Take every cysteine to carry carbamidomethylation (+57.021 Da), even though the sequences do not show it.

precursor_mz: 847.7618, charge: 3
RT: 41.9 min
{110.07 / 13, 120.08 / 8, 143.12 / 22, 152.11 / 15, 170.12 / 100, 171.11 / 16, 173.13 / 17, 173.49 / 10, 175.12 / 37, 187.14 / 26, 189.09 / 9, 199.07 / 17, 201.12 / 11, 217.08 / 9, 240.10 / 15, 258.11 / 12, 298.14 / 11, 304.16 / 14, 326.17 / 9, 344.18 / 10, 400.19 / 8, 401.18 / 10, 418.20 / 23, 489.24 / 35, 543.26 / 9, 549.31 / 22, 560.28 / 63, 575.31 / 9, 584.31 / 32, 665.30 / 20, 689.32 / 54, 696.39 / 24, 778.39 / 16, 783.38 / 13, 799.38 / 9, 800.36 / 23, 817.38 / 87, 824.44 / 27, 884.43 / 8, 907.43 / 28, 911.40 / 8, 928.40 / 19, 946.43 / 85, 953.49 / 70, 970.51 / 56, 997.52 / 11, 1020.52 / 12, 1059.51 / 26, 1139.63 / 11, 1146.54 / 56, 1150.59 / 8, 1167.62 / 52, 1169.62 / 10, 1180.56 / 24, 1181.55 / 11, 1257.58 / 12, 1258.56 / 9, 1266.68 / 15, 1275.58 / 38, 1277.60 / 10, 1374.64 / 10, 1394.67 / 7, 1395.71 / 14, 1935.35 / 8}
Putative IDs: {"AVIQHFQEK[hydroxyisobutyryl]VESLEQEAANER": 0.90}
Molecular formula: C109H173N31O39; Precursor mass error: +5.1 ppm; Matched intensity: 72%; Backbone bonds with an ion: 17 of 20; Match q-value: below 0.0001; Source protein: Amyloid-beta precursor protein (App, P12023)
Assignments:
{110.07 / 13 Imm-H, 120.08 / 8 Imm-F, 143.12 / 22 a(2), 152.11 / 15 ?, 170.12 / 100 ?, 171.11 / 16 b(2), 173.13 / 17 internal SL-CO, 173.49 / 10 ?, 175.12 / 37 y(1), 187.14 / 26 ?, 189.09 / 9 internal ES-CO, 199.07 / 17 internal ES-H2O, 201.12 / 11 internal SL, 217.08 / 9 internal ES, 240.10 / 15 internal QE-H2O, 258.11 / 12 internal QE, 298.14 / 11 ?, 304.16 / 14 y(2), 326.17 / 9 internal EK[hydroxyisobutyryl]-H2O, 344.18 / 10 internal EK[hydroxyisobutyryl], 400.19 / 8 y(3)-H2O, 401.18 / 10 y(3)-NH3, 418.20 / 23 y(3), 489.24 / 35 y(4), 543.26 / 9 y(5)-NH3, 549.31 / 22 b(5), 560.28 / 63 y(5), 575.31 / 9 b(9)-H2O++, 584.31 / 32 b(9)++, 665.30 / 20 ?, 689.32 / 54 y(6), 696.39 / 24 b(6), 778.39 / 16 ?, 783.38 / 13 ?, 799.38 / 9 y(7)-H2O, 800.36 / 23 y(7)-NH3, 817.38 / 87 y(7), 824.44 / 27 b(7), 884.43 / 8 ?, 907.43 / 28 ?, 911.40 / 8 ?, 928.40 / 19 y(8)-H2O, 946.43 / 85 y(8), 953.49 / 70 b(8), 970.51 / 56 ?, 997.52 / 11 ?, 1020.52 / 12 ?, 1059.51 / 26 y(9), 1139.63 / 11 a(9), 1146.54 / 56 y(10), 1150.59 / 8 b(9)-NH3, 1167.62 / 52 b(9), 1169.62 / 10 ?, 1180.56 / 24 ?, 1181.55 / 11 ?, 1257.58 / 12 y(11)-H2O, 1258.56 / 9 y(11)-NH3, 1266.68 / 15 b(10), 1275.58 / 38 y(11), 1277.60 / 10 ?, 1374.64 / 10 y(12), 1394.67 / 7 ?, 1395.71 / 14 ?, 1935.35 / 8 ?}

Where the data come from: Source organism: Mus musculus. Digestion was done with trypsin. The fragmentation method was HCD, and the measurements were made on Q Exactive Plus.